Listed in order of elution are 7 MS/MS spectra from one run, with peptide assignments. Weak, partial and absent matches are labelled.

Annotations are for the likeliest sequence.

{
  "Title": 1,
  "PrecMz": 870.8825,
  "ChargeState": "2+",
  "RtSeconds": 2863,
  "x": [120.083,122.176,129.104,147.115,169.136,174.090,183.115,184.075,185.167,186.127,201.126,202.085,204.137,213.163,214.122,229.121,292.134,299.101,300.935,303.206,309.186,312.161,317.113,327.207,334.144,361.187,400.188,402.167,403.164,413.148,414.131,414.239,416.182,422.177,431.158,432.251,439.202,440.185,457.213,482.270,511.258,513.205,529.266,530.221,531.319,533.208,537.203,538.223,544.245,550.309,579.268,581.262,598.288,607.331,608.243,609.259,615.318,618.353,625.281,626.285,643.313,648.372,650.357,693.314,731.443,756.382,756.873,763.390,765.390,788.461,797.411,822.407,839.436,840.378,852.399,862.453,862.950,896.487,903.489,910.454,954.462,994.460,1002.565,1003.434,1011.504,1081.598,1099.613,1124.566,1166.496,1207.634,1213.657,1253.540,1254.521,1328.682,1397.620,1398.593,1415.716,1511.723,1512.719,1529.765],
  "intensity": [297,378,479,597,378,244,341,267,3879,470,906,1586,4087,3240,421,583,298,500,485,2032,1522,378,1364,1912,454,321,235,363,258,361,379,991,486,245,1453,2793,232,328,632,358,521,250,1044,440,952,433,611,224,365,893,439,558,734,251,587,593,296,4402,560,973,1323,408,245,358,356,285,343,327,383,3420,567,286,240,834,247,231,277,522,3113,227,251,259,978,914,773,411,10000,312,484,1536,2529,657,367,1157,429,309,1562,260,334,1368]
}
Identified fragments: y3 +GER at 361.187, y5 +SM at 579.268, y6 +N at 693.314, y7 +F at 840.378, y8 +Y at 1003.434, y9 +Y at 1166.496, y10 +S at 1253.540, b2 +DL at 229.121, b4 +NG at 400.188, a2 at 201.126, imm. F at 120.083
Interpretation: DLNGSSYYFNSMGER with an M+1 precursor (favoured)
Neutral mass: 1739.750 Da (M+1 peak)

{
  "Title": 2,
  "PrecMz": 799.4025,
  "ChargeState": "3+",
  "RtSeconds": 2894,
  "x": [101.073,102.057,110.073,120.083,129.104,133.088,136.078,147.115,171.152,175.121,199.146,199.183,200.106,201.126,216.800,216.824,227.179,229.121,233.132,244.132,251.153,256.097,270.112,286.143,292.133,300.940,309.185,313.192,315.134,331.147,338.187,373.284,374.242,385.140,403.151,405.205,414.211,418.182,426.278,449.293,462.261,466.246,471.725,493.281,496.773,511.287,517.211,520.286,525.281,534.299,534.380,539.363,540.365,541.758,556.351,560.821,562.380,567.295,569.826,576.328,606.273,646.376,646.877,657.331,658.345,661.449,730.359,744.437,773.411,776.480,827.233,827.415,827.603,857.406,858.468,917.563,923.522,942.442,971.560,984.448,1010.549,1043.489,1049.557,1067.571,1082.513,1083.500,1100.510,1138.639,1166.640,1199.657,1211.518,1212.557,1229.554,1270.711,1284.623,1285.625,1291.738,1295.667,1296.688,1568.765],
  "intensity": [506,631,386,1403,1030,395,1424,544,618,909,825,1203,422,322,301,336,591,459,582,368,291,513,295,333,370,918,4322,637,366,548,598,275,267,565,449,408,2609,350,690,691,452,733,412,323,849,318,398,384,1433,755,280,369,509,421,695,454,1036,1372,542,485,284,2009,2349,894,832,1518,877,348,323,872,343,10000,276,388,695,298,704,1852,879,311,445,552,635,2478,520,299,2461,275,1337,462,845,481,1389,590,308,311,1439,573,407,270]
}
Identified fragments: y1 +R at 175.121, y2 +Y at 338.187, y3 +Q at 466.246, y4 +T at 567.295, y5 +Y at 730.359, y6 +P at 827.415, y6++ at 414.211, y7 +D at 942.442, y7++ at 471.725, y8 +T at 1043.489, y9 +G at 1100.510, y10 +E at 1229.554, b2 +VV at 199.146, b4 +LH at 449.293, b5 +L at 562.380, b6 +V at 661.449, b7 +D at 776.480, b8 +M(ox) at 923.522, b8++ at 462.261, b9 +S at 1010.549, b10 +G at 1067.571, b11 +V at 1166.640, b12 +E at 1295.667, b15 +GTD at 1568.765, y6-H2O++ at 405.205, y9-H2O at 1082.513, y9-NH3 at 1083.500, y9-H2O++ at 541.758, y10-H2O++ at 606.273, b9-H2O++ at 496.773, b10-H2O at 1049.557, b10-H2O++ at 525.281, a2 at 171.152, a5 at 534.380, a11 at 1138.639, VE-CO internal at 201.126, VE internal at 229.121, SGV internal at 244.132, LH internal at 251.153, GVE internal at 286.143, QY internal at 292.133, EGTD internal at 403.151, imm. Q at 101.073, imm. E at 102.057, imm. H at 110.073, imm. Y at 136.078
Interpretation: VVLHLVDM(ox)SGVEGTDPYTQYR with an M+1 precursor (secure)
PTMs: oxidation on M8 | Intensity explained: 56% | Neutral mass: 2395.186 Da (M+1 peak) | Residues whose order the peaks leave open: L3-H4

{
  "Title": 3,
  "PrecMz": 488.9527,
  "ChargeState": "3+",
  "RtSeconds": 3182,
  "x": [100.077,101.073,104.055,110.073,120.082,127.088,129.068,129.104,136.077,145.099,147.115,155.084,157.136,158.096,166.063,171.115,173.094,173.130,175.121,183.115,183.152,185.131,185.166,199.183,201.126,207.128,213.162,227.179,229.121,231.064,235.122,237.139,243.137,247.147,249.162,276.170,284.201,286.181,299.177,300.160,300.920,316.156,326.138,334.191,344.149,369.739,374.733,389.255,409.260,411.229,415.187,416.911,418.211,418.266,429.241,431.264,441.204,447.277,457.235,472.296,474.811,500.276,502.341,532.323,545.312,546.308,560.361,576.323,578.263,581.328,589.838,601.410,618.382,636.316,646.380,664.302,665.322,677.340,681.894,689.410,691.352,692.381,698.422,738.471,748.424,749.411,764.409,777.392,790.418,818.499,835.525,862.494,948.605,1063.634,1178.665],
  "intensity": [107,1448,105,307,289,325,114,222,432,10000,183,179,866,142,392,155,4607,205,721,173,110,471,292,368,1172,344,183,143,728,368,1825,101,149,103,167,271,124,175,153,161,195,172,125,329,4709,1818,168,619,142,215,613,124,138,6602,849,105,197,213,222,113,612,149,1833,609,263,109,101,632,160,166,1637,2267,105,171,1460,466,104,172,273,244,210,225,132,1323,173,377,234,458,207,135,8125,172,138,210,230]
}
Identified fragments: y1 +R at 175.121, y2 +T at 276.170, y3 +L at 389.255, y4 +I at 502.341, y5 +V at 601.410, y6 +H at 738.471, y6++ at 369.739, y7 +P at 835.525, y7++ at 418.266, y8 +I at 948.605, y8++ at 474.811, y9 +D at 1063.634, y9++ at 532.323, y10 +D at 1178.665, y10++ at 589.838, y11++ +L at 646.380, y12++ +A at 681.894, b2 +TA at 173.094, b3 +L at 286.181, y1-NH3 at 158.096, y7-NH3 at 818.499, y7-H2O++ at 409.260, y10-NH3++ at 581.328, b2-H2O at 155.084, a2 at 145.099, AL-CO internal at 157.136, AL internal at 185.131, VI-CO internal at 185.166, IL-CO internal at 199.183, LD-CO internal at 201.126, PH-CO internal at 207.128, VI internal at 213.162, IL internal at 227.179, LD internal at 229.121, DD internal at 231.064, PH internal at 235.122, HV internal at 237.139, ALD internal at 300.160, PHV internal at 334.191, LDD internal at 344.149, ALDD internal at 415.187, DDIP internal at 441.204, IPHV internal at 447.277, LDDI internal at 457.235, PHVIL internal at 560.361, imm. H at 110.073
Interpretation: TALDDIPHVILTR with an M+1 precursor (secure)
PTMs: none | Intensity explained: 83% | Neutral mass: 1463.836 Da (M+1 peak) | Residues whose order the peaks leave open: none

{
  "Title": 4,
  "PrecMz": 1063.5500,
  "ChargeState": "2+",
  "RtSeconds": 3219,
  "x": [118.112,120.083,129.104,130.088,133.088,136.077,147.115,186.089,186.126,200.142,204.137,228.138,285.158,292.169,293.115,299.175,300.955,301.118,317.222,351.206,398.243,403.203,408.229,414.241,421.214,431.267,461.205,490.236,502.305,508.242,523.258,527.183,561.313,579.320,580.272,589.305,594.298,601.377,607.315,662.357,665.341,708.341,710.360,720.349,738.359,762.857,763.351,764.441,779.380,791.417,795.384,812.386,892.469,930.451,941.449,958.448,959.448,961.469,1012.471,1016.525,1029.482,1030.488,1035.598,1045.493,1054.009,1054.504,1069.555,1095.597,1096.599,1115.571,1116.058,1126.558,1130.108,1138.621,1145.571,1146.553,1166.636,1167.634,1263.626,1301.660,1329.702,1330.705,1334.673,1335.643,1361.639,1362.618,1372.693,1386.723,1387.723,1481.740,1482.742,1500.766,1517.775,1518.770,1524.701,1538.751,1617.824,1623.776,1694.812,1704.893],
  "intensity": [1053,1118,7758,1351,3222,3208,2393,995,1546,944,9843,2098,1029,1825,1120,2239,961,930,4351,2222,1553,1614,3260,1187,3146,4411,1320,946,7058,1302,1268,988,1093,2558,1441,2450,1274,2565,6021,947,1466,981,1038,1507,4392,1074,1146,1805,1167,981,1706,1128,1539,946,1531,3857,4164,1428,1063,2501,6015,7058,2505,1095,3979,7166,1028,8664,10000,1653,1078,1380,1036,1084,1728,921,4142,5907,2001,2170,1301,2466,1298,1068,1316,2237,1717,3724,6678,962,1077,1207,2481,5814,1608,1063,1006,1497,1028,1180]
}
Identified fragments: y1 +K at 147.115, y2 +G at 204.137, y3 +I at 317.222, y4 +N at 431.267, y5 +A at 502.305, y6 +V at 601.377, y7 +Y at 764.441, y10 +PSF at 1095.597, y11 +A at 1166.636, y12 +Y at 1329.702, y13 +G at 1386.723, y14 +M at 1517.775, b2 +KY at 292.169, b3 +E at 421.214, b4 +S at 508.242, b5 +V at 607.315, b6 +M at 738.359, b7 +G at 795.384, b8 +Y at 958.448, b9 +A at 1029.482, y1-H2O at 129.104, y1-NH3 at 130.088, y2-H2O at 186.126, y4-NH3 at 414.241, b3-H2O at 403.203, b4-H2O at 490.236, b5-H2O at 589.305, b6-H2O at 720.349, a5 at 579.320, a6 at 710.360, a8 at 930.451, AN internal at 186.089, NI-CO internal at 200.142, NI internal at 228.138, VAN internal at 285.158, YE internal at 293.115, ANI internal at 299.175, VANI internal at 398.243, PSFYV internal at 594.298, PSFYVA internal at 665.341, imm. F at 120.083, imm. Y at 136.077, b8 13C at 959.448, b9 13C at 1030.488, y10 13C at 1096.599, y11 13C at 1167.634, y12 13C at 1330.705, y13 13C at 1387.723, y14 13C at 1518.770
Interpretation: KYESVMGYAPSFYVANIGK with an M+2 precursor (secure)
PTMs: none | Intensity explained: 67% | Neutral mass: 2125.085 Da (M+2 peak) | Residues whose order the peaks leave open: K1-Y2, P10-F12

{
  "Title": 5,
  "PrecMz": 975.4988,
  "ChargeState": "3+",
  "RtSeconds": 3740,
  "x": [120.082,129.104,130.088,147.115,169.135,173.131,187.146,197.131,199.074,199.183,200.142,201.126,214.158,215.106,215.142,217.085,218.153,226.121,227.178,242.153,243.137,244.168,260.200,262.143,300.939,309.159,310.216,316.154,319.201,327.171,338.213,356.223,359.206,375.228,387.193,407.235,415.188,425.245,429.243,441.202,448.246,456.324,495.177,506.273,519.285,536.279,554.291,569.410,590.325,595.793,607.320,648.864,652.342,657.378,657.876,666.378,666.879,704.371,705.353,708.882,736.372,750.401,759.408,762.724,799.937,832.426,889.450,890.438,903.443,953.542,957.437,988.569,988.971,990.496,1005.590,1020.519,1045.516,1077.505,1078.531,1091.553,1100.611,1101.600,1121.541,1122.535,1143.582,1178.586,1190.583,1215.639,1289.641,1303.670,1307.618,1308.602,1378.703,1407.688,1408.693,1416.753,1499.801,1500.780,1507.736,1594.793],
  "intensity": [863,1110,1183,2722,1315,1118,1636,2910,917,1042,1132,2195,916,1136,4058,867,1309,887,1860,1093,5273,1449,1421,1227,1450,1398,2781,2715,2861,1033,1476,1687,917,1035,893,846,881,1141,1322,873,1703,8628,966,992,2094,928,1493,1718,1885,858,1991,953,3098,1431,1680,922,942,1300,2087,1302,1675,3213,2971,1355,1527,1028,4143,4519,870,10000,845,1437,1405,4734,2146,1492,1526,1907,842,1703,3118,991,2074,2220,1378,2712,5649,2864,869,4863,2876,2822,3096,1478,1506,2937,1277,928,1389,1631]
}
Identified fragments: y1 +K at 147.115, y2 +A at 218.153, y3 +T at 319.201, y4 +E at 448.246, y5 +A at 519.285, y6 +A at 590.325, y7 +N at 704.371, y8 +Q at 832.426, y9 +G at 889.450, y10 +T at 990.496, y11 +M at 1121.541, y13 +DA at 1307.618, y15 +TV at 1507.736, b2 +DV at 215.106, b4 +AE at 415.188, b7 +IAH at 736.372, b10 +PDE at 1077.505, b11 +I at 1190.583, b11++ at 595.793, b12 +L at 1303.670, b12++ at 652.342, b13 +L at 1416.753, b13++ at 708.882, b14++ +T at 759.408, y1-H2O at 129.104, y1-NH3 at 130.088, y2-H2O at 200.142, y2-NH3 at 201.126, b14-H2O at 1499.801, b14-H2O++ at 750.401, b15-H2O++ at 799.937, a4 at 387.193, TVD internal at 316.154, EIL-H2O internal at 338.213, EIL internal at 356.223, LTVD internal at 429.243, y11 13C at 1122.535
Interpretation: DVAEIAHPDEILLTVDAMTGQNAAETAK with an M+1 precursor (secure)
PTMs: none | Intensity explained: 40% | Taxon: Leuconostoc gasicomitatum | Neutral mass: 2923.475 Da (M+1 peak) | Residues whose order the peaks leave open: D1-V2, A3-E4, I5-H7, P8-E10, D16-A17

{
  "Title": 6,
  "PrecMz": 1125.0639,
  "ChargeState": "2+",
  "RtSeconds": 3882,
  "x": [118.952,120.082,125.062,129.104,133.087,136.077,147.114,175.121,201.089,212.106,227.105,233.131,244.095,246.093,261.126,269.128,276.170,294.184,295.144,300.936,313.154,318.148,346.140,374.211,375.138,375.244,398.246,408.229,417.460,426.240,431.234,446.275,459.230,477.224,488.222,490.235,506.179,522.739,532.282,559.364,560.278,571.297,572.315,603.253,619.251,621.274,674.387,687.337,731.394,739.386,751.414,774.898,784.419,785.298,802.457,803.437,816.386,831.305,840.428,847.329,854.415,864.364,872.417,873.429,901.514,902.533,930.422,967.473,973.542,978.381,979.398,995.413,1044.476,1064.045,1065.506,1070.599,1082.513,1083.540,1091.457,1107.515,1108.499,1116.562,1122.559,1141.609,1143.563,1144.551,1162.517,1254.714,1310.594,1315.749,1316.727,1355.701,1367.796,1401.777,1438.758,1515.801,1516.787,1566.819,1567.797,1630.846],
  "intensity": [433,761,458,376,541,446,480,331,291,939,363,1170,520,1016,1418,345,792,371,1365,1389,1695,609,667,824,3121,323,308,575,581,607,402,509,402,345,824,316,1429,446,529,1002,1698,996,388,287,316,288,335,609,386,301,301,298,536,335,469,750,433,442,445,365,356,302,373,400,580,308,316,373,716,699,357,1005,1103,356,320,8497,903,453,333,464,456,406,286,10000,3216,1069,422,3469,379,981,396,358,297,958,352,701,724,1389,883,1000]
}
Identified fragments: y1 +R at 175.121, y2 +T at 276.170, y3 +V at 375.244, y4 +A at 446.275, y5 +L at 559.364, y6 +D at 674.387, y7 +E at 803.437, y9 +GL at 973.542, y10 +P at 1070.599, y11 +A at 1141.609, y12 +I at 1254.714, y13 +F at 1401.777, y14 +N at 1515.801, y15 +N(deam) at 1630.846, b2 +MN at 246.093, b3 +E at 375.138, b4 +M at 506.179, b5 +I at 619.251, b8 +N(deam)NF at 995.413, b9 +I at 1108.499, b7-NH3 at 831.305, b8-NH3 at 978.381, b9-NH3 at 1091.457, b10-NH3 at 1162.517, precursor-NH3++ at 1116.562, NE internal at 244.095, NEMI internal at 488.222, IN(deam)NF internal at 490.235, imm. F at 120.082
Interpretation: MNEMIN(deam)NFIAPGLEDLAVTR (favoured) or MNEMINN(deam)FIAPGLEDLAVTR (outside chance)
Neutral mass: 2248.113 Da

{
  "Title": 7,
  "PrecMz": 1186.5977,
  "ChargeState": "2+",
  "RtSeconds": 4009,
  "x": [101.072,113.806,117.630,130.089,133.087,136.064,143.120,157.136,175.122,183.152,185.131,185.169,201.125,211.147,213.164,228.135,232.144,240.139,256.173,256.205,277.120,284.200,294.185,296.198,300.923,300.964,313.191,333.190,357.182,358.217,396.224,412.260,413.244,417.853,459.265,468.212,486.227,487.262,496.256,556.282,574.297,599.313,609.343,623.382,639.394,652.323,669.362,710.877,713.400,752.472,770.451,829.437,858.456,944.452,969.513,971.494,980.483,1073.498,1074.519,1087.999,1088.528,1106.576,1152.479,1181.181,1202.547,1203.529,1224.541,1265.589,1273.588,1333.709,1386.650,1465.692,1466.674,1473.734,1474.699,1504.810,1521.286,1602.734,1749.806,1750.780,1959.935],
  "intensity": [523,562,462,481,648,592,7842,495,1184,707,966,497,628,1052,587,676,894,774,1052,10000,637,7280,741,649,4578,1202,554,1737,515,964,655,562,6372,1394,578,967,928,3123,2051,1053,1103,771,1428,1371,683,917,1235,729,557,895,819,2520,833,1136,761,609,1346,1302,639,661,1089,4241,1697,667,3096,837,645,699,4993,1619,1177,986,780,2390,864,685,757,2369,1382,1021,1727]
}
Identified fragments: y1 +R at 175.122, y2 +G at 232.144, y3 +T at 333.190, y4 +Y at 496.256, y5 +L at 609.343, y7 +GY at 829.437, y8 +D at 944.452, y9 +E at 1073.498, y10 +E at 1202.547, y11 +A at 1273.588, y12 +I at 1386.650, y14 +ES at 1602.734, y15 +F at 1749.806, y17 +PL at 1959.935, y17++ at 980.483, b2 +(cam)-II at 284.200, b3 +E at 413.244, b5 +PL at 623.382, b6 +F at 770.451, a1 at 143.120, a2 at 256.205, IA-CO internal at 157.136, PL-CO internal at 183.152, IA internal at 185.131, SI internal at 201.125, PL internal at 211.147, FE internal at 277.120, PLF internal at 358.217, EPLF internal at 487.262
Interpretation: (cam)-IIEPLFESIAEEDGYLYTGR (favoured)
Neutral mass: 2371.181 Da

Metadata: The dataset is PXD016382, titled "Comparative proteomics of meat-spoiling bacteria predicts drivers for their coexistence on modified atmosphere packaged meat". Recorded for this sample: material: bacterial cells; medium: meat simulation medium; time: exponential growth phase. The peptides come from proteins digested with trypsin. The measurements used Q Exactive HF-X as the mass spectrometer and HCD for fragmentation.